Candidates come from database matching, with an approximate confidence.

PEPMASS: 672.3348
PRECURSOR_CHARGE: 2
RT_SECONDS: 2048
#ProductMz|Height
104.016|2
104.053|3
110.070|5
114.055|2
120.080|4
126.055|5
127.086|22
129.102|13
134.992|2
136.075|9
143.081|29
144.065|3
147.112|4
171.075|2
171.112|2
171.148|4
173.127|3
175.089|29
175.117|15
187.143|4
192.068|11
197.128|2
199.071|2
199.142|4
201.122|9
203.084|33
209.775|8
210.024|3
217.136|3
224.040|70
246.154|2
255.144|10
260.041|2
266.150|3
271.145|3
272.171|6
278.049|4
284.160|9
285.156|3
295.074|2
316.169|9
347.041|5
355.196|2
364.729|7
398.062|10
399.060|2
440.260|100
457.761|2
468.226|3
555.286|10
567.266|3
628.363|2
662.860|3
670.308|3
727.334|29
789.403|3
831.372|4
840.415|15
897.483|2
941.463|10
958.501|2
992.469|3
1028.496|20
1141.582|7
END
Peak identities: immonium M at 104.053 | int(LG) at 171.112 | int(LS-CO) at 173.127 | a(2) at 175.089 | y(1) at 175.117 | int(LS) at 201.122 | b(2) at 203.084 | y(2)-NH3 at 255.144 | int(PAP) at 266.150 | y(2) at 272.171 | b(3) at 316.169 | y(4) at 440.260 | y(5) at 555.286 | y(6) at 670.308 | y(7) at 727.334 | y(8) at 840.415 | y(9) at 941.463 | y(10) at 1028.496 | y(11) at 1141.582
Best hit: AMLSTLGDDPAPR - 99%
Elemental formula: C56H94N16O20S
Calculated mass: 1342.6551 Da
Intensity explained: 52%
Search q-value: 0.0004
Order taken from the database: A1-M2, P10-A11

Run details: Cleaved with trypsin. Instrument = Q Exactive HF.